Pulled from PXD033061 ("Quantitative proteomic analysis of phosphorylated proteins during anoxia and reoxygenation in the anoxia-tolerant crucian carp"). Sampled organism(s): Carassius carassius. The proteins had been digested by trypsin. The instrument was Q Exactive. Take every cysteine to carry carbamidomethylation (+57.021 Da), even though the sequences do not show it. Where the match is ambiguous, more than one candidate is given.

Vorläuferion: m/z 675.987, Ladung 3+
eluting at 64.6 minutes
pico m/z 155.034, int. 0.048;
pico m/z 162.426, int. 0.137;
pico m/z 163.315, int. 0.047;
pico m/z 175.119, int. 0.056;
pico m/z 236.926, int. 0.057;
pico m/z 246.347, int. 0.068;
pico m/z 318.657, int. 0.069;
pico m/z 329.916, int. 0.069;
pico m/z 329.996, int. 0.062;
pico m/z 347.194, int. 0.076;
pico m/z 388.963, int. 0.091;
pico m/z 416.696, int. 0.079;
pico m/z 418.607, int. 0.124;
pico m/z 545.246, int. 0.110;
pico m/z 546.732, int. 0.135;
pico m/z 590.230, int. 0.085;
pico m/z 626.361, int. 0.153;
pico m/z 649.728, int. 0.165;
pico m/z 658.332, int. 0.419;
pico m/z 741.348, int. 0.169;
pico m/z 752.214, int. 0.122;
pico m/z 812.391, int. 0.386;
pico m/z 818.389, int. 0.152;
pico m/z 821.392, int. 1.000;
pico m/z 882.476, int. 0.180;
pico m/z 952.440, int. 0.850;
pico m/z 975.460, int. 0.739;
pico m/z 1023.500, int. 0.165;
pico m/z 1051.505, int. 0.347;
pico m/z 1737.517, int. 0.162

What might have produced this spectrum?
{"RCVELYMVYAEQHAEK": "firm, 99%"}

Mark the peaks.
347.194,y3+ +AEK
741.348,y6+ +EQH
812.391,y7+ +A
975.460,y8+ +Y
545.246,b4+
658.332,b5+ +L
821.392,b6+ +Y
952.440,b7+ +M
1051.505,b8+ +V

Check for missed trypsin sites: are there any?
Cleavage did not occur after R1; the total is 1.